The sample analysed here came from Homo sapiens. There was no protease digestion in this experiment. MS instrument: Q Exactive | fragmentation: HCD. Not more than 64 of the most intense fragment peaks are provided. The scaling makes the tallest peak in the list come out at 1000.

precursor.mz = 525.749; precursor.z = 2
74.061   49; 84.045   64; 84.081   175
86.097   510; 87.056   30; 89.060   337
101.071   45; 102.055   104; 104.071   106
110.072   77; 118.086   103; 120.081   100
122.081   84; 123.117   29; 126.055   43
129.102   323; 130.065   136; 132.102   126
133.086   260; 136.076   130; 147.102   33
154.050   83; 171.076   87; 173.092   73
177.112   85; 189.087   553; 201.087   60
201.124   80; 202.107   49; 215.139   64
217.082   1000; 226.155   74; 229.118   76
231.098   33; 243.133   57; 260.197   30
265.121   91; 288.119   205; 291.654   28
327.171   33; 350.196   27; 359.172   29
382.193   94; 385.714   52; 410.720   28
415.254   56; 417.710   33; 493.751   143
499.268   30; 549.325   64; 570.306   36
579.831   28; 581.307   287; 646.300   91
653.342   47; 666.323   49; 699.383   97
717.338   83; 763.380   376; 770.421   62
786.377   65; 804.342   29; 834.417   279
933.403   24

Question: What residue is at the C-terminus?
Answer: Valine (V)

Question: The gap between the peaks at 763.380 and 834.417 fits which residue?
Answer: The interval measures 71.037 and matches alanine (A), residue mass 71.037.

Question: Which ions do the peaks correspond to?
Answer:
118.086 y1
265.121 y2
666.323 y5
763.380 y6
382.193 y6^2+
834.417 y7
417.710 y7^2+
217.082 b2
288.119 b3
786.377 b7
933.403 b8
201.124 y2-CH4SO
699.383 y6-CH4SO
350.196 y6-CH4SO^2+
770.421 y7-CH4SO
385.714 y7-CH4SO^2+
189.087 a2
493.751 parent-CH4SO^2+
499.268 int(PKSW)
646.300 int(PKSWM(ox))
84.045 Imm-E-H2O
84.081 Imm-K-NH3
102.055 Imm-E

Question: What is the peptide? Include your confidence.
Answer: SEAPKSWM(ox)V, almost certain

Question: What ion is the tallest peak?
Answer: Peak at m/z 217.082, assigned b2: the first 2 residues (SE), charge 1+.